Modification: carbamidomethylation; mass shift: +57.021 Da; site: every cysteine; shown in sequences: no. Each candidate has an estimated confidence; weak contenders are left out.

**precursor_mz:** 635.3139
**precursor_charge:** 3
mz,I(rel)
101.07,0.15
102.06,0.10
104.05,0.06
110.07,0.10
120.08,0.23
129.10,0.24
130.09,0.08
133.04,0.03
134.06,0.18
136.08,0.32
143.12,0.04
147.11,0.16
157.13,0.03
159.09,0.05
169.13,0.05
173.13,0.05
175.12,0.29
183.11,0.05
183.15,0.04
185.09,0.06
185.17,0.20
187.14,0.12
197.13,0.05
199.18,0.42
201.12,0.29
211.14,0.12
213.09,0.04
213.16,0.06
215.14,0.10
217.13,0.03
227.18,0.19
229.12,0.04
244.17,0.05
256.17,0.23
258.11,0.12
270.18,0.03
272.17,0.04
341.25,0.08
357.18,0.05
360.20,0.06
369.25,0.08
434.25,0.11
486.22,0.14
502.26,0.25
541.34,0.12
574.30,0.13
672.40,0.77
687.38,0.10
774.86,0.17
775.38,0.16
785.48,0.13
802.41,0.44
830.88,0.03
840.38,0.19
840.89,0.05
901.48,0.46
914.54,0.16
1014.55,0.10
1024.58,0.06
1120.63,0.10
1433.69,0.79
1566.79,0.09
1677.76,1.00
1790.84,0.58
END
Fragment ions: 175.12 y1 +R, 502.26 y4 +PTE, 775.38 y6 +CL, 1433.69 y11, 774.86 y12++ +D, 1677.76 y13 +E, 1790.84 y14 +L, 227.18 b2 +IL, 830.88 y13-NH3++, 199.18 a2, 102.06 Imm-E, 104.05 Imm-M, 133.04 Imm-C(cam)
Assignment: ILEDMREELCLPTER [0.99]
Modifications: only the fixed ones
Matched intensity: 38%
Bonds covered: 7 of 14
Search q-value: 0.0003
From protein: ENT domain-containing protein (Tb11.02.2890, Q385P5)
Residues: 67-81

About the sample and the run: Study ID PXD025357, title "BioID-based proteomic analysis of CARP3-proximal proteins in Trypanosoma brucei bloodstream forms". Organism(s): Trypanosoma brucei. Sample conditions: material: cells; time: bloodstream form. The peptides come from proteins digested with trypsin. Acquisition instrument: Q Exactive. The peak lists were processed by MaxQuant, which moves fragments of known charge to their 1+ m/z.